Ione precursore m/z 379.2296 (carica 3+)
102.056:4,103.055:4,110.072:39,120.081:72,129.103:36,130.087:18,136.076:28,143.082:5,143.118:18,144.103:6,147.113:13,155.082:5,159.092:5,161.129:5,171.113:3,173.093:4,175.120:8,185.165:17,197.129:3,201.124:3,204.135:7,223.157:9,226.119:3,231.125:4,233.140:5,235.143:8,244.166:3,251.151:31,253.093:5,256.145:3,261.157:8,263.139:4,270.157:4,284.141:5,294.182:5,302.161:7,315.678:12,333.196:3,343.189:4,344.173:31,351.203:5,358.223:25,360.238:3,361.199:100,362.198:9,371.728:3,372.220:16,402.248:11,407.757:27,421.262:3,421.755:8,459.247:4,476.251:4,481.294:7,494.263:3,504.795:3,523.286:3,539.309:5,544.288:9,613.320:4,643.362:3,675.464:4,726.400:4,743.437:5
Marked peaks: 147.113 -> y1 +K, 294.182 -> y2 +F, 197.129 -> y3++ +V, 315.678 -> b5++, 743.437 -> b6 +L, 372.220 -> b6++, 421.755 -> b7++ +V, 129.103 -> y1-H2O, 130.087 -> y1-NH3, 459.247 -> b3-NH3, 613.320 -> b5-NH3, 726.400 -> b6-NH3, 120.081 -> immonium F, 136.076 -> immonium Y
Suggested sequence: RRYPGLVFK (prob. 99%)
Mods: none
Precursor mass error: +0.7 ppm
Matched intensity: 32%
Backbone bonds with an ion: 4 of 8
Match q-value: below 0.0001
Protein: Porphobilinogen deaminase (pda-1, Q6MW51)
Species: Neurospora crassa

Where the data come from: The sample comes from Neurospora crassa. Sample conditions: strain: FGSC 2489; genotype: wild type; medium: Vogel's salts, pre-grown on 2% sucrose; treatment: D-xylose; dose: 2 mM; time: 2 minute. Proteins were digested with trypsin. Analysis was carried out on Q Exactive.